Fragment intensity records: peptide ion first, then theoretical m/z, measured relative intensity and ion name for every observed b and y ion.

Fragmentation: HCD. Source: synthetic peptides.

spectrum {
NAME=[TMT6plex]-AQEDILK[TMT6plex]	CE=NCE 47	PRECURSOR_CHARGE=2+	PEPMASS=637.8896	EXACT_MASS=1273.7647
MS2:
peak 301.2073 / 54 "b1"; peak 376.2757 / 50 "y1"; peak 429.2659 / 28 "b2"; peak 489.3598 / 26 "y2";
peak 558.3085 / 15 "b3"; peak 602.4438 / 14 "y3"; peak 673.3354 / 100 "b4"; peak 717.4708 / 4 "y4";
peak 786.4195 / 11 "b5"; peak 846.5134 / 3 "y5"; peak 899.5035 / 4 "b6"; peak 974.5720 / 2 "y6"
}

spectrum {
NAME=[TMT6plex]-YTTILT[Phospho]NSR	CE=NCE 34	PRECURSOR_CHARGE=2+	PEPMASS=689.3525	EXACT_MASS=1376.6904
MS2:
peak 175.1190 / 81 "y1"; peak 262.1510 / 67 "y2"; peak 376.1939 / 70 "y3"; peak 393.2336 / 83 "b1";
peak 494.2812 / 40 "b2"; peak 595.3289 / 85 "b3"; peak 708.4130 / 100 "b4"; peak 821.4970 / 38 "b5"
}

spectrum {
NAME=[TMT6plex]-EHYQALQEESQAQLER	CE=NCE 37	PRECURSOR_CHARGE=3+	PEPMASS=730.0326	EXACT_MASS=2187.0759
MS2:
peak 175.1190 / 18 "y1"; peak 248.6395 / 6 "b2(2+)"; peak 304.1616 / 6 "y2"; peak 330.1712 / 11 "b3(2+)";
peak 359.2128 / 13 "b1"; peak 394.2004 / 100 "b4(2+)"; peak 417.2456 / 7 "y3"; peak 429.7190 / 64 "b5(2+)";
peak 486.2610 / 5 "b6(2+)"; peak 496.2717 / 56 "b2"; peak 545.3042 / 7 "y4"; peak 550.2903 / 4 "b7(2+)";
peak 614.8116 / 2 "b8(2+)"; peak 616.3413 / 15 "y5"; peak 659.3350 / 37 "b3"; peak 744.3999 / 8 "y6";
peak 787.3936 / 20 "b4"; peak 831.4319 / 26 "y7"; peak 858.4307 / 19 "b5"; peak 960.4745 / 18 "y8";
peak 971.5148 / 9 "b6"; peak 1089.5171 / 22 "y9"; peak 1099.5734 / 2 "b7"; peak 1217.5757 / 14 "y10";
peak 1330.6598 / 5 "y11"; peak 1401.6969 / 3 "y12"
}

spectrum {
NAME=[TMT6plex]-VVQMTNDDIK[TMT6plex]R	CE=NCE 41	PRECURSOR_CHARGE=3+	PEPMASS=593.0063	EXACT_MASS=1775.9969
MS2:
peak 175.1190 / 100 "y1"; peak 266.6920 / 4 "y2(2+)"; peak 323.2341 / 54 "y3(2+)"; peak 329.2386 / 70 "b1";
peak 380.7476 / 51 "y4(2+)"; peak 428.3070 / 56 "b2"; peak 438.2610 / 5 "y5(2+)"; peak 495.2825 / 4 "y6(2+)";
peak 532.3768 / 3 "y2"; peak 545.8063 / 4 "y7(2+)"; peak 611.3266 / 8 "y8(2+)"; peak 645.4609 / 12 "y3";
peak 675.3559 / 13 "y9(2+)"; peak 687.4061 / 25 "b4"; peak 724.8901 / 25 "y10(2+)"; peak 760.4879 / 15 "y4";
peak 788.4538 / 13 "b5"; peak 801.9499 / 11 "b10(2+)"; peak 875.5148 / 5 "y5"; peak 902.4967 / 3 "b6";
peak 989.5577 / 6 "y6"; peak 1017.5236 / 11 "b7"; peak 1090.6053 / 10 "y7"; peak 1132.5505 / 16 "b8";
peak 1221.6459 / 11 "y8"; peak 1349.7045 / 5 "y9"; peak 1448.7728 / 6 "y10"
}

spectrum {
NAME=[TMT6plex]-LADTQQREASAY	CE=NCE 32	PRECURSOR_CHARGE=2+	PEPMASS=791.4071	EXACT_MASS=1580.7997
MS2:
peak 182.0812 / 10 "y1"; peak 253.1183 / 7 "y2"; peak 340.1503 / 3 "y3"; peak 343.2543 / 37 "b1";
peak 414.2914 / 19 "b2"; peak 521.7958 / 15 "b7(2+)"; peak 529.3184 / 100 "b3"; peak 586.3171 / 12 "b8(2+)";
peak 621.8356 / 13 "b9(2+)"; peak 630.3660 / 16 "b4"; peak 665.3516 / 24 "b10(2+)"; peak 696.3311 / 7 "y6";
peak 700.8702 / 29 "b11(2+)"; peak 758.4246 / 29 "b5"; peak 824.3897 / 6 "y7"; peak 886.4832 / 16 "b6";
peak 952.4483 / 6 "y8"; peak 1053.4960 / 85 "y9"; peak 1168.5229 / 19 "y10"; peak 1239.5601 / 42 "y11";
peak 1242.6639 / 2 "b9"
}

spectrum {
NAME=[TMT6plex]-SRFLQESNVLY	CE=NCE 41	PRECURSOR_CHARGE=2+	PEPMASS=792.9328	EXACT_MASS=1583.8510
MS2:
peak 182.0812 / 9 "y1"; peak 295.1652 / 5 "y2"; peak 317.2022 / 3 "b1"; peak 431.2608 / 11 "b5(2+)";
peak 473.3033 / 5 "b2"; peak 495.7821 / 30 "b6(2+)"; peak 539.2982 / 38 "b7(2+)"; peak 596.3196 / 100 "b8(2+)";
peak 620.3718 / 3 "b3"; peak 645.8538 / 7 "b9(2+)"; peak 733.4558 / 6 "b4"; peak 861.5144 / 7 "b5";
peak 990.5570 / 12 "b6"; peak 1077.5890 / 12 "b7"; peak 1191.6320 / 52 "b8"; peak 1290.7003 / 3 "b9"
}

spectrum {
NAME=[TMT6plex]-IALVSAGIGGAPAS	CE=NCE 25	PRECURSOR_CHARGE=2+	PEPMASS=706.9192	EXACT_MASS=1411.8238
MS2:
peak 274.1397 / 100 "y3"; peak 345.1768 / 4 "y4"; peak 459.2198 / 5 "y6"; peak 527.3754 / 4 "b3";
peak 626.4438 / 13 "b4"; peak 629.3253 / 1 "y8"; peak 713.4759 / 3 "b5"; peak 784.5130 / 5 "b6";
peak 841.5345 / 14 "b7"; peak 954.6185 / 13 "b8"; peak 1011.6400 / 5 "b9"; peak 1068.6615 / 8 "b10";
peak 1139.6986 / 57 "b11"
}

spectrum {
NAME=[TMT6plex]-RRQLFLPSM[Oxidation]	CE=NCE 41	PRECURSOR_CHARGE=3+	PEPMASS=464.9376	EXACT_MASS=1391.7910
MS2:
peak 166.0532 / 40 "y1"; peak 253.0853 / 11 "y2"; peak 271.6898 / 5 "b2(2+)"; peak 335.7191 / 15 "b3(2+)";
peak 350.1380 / 5 "y3"; peak 386.2713 / 5 "b1"; peak 392.2612 / 31 "b4(2+)"; peak 465.7954 / 100 "b5(2+)";
peak 522.3374 / 31 "b6(2+)"; peak 542.3724 / 2 "b2"; peak 570.8638 / 5 "b7(2+)"; peak 670.4310 / 2 "b3";
peak 783.5151 / 6 "b4"; peak 930.5835 / 12 "b5"
}

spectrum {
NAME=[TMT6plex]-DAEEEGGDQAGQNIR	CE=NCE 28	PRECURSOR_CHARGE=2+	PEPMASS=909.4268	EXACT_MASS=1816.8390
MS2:
peak 175.1190 / 40 "y1"; peak 288.2030 / 5 "y2"; peak 345.1971 / 52 "b1"; peak 402.2459 / 8 "y3";
peak 416.2343 / 14 "b2"; peak 530.3045 / 3 "y4"; peak 545.2769 / 30 "b3"; peak 587.3260 / 10 "y5";
peak 658.3631 / 9 "y6"; peak 674.3195 / 25 "b4"; peak 786.4217 / 100 "y7"; peak 803.3621 / 35 "b5";
peak 860.3835 / 7 "b6"; peak 917.4050 / 3 "b7"; peak 958.4701 / 4 "y9"; peak 1015.4915 / 25 "y10";
peak 1032.4319 / 75 "b8"; peak 1144.5342 / 11 "y11"; peak 1273.5768 / 8 "y12"; peak 1416.6077 / 3 "b12";
peak 1473.6565 / 9 "y14"; peak 1643.7346 / 4 "b14"
}

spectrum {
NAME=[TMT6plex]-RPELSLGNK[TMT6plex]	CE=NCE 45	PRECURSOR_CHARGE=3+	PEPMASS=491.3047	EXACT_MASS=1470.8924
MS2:
peak 193.6393 / 11 "b1(2+)"; peak 242.1657 / 2 "b2(2+)"; peak 306.6870 / 56 "b3(2+)"; peak 363.2290 / 7 "b4(2+)";
peak 376.2757 / 62 "y1"; peak 386.2713 / 35 "b1"; peak 406.7450 / 20 "b5(2+)"; peak 463.2870 / 10 "b6(2+)";
peak 483.3241 / 5 "b2"; peak 490.3187 / 24 "y2"; peak 491.7978 / 9 "b7(2+)"; peak 547.3401 / 100 "y3";
peak 548.8193 / 5 "b8(2+)"; peak 612.3667 / 21 "b3"; peak 660.4242 / 18 "y4"; peak 725.4507 / 7 "b4";
peak 747.4562 / 13 "y5"; peak 812.4828 / 13 "b5"; peak 860.5403 / 5 "y6"; peak 925.5668 / 4 "b6";
peak 982.5883 / 7 "b7"; peak 1086.6356 / 5 "y8"; peak 1096.6312 / 9 "b8"
}

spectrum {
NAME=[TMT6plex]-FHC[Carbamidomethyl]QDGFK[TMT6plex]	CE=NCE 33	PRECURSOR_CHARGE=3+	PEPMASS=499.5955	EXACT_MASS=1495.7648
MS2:
peak 257.6524 / 19 "b2(2+)"; peak 262.1757 / 3 "y2(2+)"; peak 337.6677 / 38 "b3(2+)"; peak 376.2757 / 86 "y1";
peak 377.2386 / 30 "b1"; peak 401.6970 / 42 "b4(2+)"; peak 412.2292 / 2 "y5(2+)"; peak 459.2105 / 73 "b5(2+)";
peak 487.7212 / 36 "b6(2+)"; peak 492.2445 / 9 "y6(2+)"; peak 514.2975 / 100 "b2"; peak 523.3442 / 38 "y2";
peak 560.7740 / 5 "y7(2+)"; peak 561.2554 / 8 "b7(2+)"; peak 580.3656 / 97 "y3"; peak 674.3282 / 19 "b3";
peak 695.3926 / 78 "y4"; peak 823.4511 / 14 "y5"; peak 974.4352 / 2 "b6"; peak 983.4818 / 3 "y6"
}

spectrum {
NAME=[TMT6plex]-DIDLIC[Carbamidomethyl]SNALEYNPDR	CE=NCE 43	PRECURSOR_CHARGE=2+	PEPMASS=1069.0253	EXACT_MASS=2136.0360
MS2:
peak 175.1190 / 47 "y1"; peak 290.1459 / 2 "y2"; peak 345.1971 / 72 "b1"; peak 387.1987 / 17 "y3";
peak 458.2812 / 11 "b2"; peak 573.3082 / 100 "b3"; peak 664.3049 / 13 "y5"; peak 686.3922 / 32 "b4";
peak 793.3475 / 3 "y6"; peak 799.4763 / 16 "b5"; peak 906.4316 / 1 "y7"; peak 959.5070 / 3 "b6";
peak 977.4687 / 2 "y8"; peak 1046.5389 / 1 "b7"; peak 1091.5116 / 1 "y9"; peak 1160.5819 / 3 "b8";
peak 1178.5437 / 2 "y10"; peak 1231.6190 / 2 "b9"; peak 1338.5743 / 3 "y11"; peak 1564.7424 / 2 "y13"
}

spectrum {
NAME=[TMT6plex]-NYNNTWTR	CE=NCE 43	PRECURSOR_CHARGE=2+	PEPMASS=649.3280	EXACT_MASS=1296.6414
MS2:
peak 175.1190 / 100 "y1"; peak 276.1666 / 20 "y2"; peak 344.2131 / 71 "b1"; peak 462.2459 / 18 "y3";
peak 507.2765 / 30 "b2"; peak 563.2936 / 16 "y4"; peak 621.3194 / 49 "b3"; peak 735.3623 / 61 "b4";
peak 791.3795 / 18 "y6"; peak 836.4100 / 32 "b5"; peak 954.4428 / 11 "y7"
}